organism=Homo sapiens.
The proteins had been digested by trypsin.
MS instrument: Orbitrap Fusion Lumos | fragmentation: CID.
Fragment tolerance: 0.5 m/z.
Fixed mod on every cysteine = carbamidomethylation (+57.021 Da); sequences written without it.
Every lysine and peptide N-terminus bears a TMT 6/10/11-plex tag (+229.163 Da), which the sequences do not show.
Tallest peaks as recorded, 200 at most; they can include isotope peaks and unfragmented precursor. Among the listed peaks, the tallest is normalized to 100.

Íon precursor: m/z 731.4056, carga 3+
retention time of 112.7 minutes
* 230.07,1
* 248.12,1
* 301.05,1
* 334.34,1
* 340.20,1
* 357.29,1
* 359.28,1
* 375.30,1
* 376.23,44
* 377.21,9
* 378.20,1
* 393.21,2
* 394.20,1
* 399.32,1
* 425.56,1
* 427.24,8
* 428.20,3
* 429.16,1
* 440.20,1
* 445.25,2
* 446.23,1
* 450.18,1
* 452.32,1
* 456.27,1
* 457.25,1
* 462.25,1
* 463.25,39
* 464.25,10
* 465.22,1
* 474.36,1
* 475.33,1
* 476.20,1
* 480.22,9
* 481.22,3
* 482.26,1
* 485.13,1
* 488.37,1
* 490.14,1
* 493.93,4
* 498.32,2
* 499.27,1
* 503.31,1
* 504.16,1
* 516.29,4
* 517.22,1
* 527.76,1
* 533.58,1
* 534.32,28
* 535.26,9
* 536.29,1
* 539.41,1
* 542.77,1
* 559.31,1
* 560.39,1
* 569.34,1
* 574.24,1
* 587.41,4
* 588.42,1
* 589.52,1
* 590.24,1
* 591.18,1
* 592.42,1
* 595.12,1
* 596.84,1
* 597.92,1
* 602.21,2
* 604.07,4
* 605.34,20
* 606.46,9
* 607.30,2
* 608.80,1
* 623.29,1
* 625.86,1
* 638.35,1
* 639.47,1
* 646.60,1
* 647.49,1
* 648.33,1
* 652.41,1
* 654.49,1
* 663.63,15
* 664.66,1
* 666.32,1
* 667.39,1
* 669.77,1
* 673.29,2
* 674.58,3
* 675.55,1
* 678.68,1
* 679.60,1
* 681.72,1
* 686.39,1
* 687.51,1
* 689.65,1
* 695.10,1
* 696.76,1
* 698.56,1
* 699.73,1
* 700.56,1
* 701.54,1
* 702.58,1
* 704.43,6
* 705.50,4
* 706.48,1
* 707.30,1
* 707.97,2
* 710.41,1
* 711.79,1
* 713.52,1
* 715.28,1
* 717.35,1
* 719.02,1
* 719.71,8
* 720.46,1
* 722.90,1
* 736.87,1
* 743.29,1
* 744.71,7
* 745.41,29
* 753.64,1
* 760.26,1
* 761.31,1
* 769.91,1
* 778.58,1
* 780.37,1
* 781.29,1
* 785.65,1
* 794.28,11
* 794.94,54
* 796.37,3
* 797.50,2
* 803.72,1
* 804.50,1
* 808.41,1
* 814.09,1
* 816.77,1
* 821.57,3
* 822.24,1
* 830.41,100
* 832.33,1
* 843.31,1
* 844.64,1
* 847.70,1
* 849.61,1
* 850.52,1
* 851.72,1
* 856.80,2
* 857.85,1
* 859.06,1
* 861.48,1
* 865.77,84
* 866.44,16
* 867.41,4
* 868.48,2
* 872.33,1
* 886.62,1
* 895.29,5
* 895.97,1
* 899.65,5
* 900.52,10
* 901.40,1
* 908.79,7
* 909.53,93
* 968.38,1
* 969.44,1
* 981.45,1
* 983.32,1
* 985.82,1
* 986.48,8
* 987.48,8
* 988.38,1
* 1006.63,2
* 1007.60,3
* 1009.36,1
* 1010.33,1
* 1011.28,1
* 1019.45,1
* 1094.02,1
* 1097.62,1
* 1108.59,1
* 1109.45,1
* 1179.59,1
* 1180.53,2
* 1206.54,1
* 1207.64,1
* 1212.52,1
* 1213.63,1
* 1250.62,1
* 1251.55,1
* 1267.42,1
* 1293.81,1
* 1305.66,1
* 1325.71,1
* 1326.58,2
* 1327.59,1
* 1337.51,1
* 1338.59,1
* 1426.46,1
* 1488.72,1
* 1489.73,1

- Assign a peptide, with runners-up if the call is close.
  YSPPPQSPELYVAASK
Posterior probability: 0.99

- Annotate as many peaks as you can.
  y1	376.23
y1 13C	377.21
y2	463.25
y2 13C	464.25
b2	480.22
b2 13C	481.22
y3-H2O	516.29
y3-H2O 13C	517.22
y3	534.32
y3 13C	535.26
y4-H2O	587.41
y4-H2O 13C	588.42
y9++	604.07
y4	605.34
y4 13C	606.46
b10++	663.63
y5	704.43
b11++	744.71
b12++	794.28
b13++	830.41
b14++	865.77
y15++	900.52
b15++	908.79
b7	986.48

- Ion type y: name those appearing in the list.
  y1, y2, y3, y4, y5, y9 and y15.

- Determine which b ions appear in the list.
  b2, b7, b10, b11, b12, b13, b14 and b15.